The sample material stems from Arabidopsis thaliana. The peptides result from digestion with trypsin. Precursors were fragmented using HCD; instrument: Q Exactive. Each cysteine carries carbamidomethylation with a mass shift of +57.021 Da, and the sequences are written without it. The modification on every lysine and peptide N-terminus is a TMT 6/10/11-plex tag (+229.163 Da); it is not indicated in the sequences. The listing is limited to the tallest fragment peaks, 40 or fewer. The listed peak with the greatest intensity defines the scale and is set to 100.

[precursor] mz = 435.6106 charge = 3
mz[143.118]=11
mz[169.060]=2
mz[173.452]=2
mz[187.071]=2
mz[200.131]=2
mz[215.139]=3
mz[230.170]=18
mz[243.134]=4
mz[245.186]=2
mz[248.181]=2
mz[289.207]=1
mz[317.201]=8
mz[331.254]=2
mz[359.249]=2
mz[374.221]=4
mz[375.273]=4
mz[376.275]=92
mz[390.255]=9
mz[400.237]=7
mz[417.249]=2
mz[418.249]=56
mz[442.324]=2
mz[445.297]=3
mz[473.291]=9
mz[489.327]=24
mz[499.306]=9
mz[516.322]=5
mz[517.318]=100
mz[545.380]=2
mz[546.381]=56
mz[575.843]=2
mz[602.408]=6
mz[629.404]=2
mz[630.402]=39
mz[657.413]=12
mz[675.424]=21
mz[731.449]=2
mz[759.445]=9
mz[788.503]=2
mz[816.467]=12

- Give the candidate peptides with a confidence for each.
  STVLEGLK - 99%

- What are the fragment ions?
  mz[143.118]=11 [unknown]
mz[169.060]=2 [int. EG-H2O]
mz[173.452]=2 [unknown]
mz[187.071]=2 [int. EG]
mz[200.131]=2 [unknown]
mz[215.139]=3 [int. LE-CO]
mz[230.170]=18 [tag ion]
mz[243.134]=4 [int. LE]
mz[245.186]=2 [y2^2]
mz[248.181]=2 [unknown]
mz[289.207]=1 [a1]
mz[317.201]=8 [b1]
mz[331.254]=2 [unknown]
mz[359.249]=2 [y1-NH3]
mz[374.221]=4 [unknown]
mz[375.273]=4 [unknown]
mz[376.275]=92 [y1]
mz[390.255]=9 [a2]
mz[400.237]=7 [b2-H2O]
mz[417.249]=2 [unknown]
mz[418.249]=56 [b2]
mz[442.324]=2 [unknown]
mz[445.297]=3 [unknown]
mz[473.291]=9 [unknown]
mz[489.327]=24 [a3]
mz[499.306]=9 [b3-H2O]
mz[516.322]=5 [unknown]
mz[517.318]=100 [b3]
mz[545.380]=2 [unknown]
mz[546.381]=56 [y3]
mz[575.843]=2 [unknown]
mz[602.408]=6 [a4]
mz[629.404]=2 [unknown]
mz[630.402]=39 [b4]
mz[657.413]=12 [y4-H2O]
mz[675.424]=21 [y4]
mz[731.449]=2 [a5]
mz[759.445]=9 [b5]
mz[788.503]=2 [y5]
mz[816.467]=12 [b6]

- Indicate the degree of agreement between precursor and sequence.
  Error -1.3 ppm vs. calculated m/z 435.6112.

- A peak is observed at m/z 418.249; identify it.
  The peak at m/z 418.249 is assigned to b2, which represents the first 2 residues (ST), charge 1+.

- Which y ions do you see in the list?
  y1, y2, y3, y4 and y5.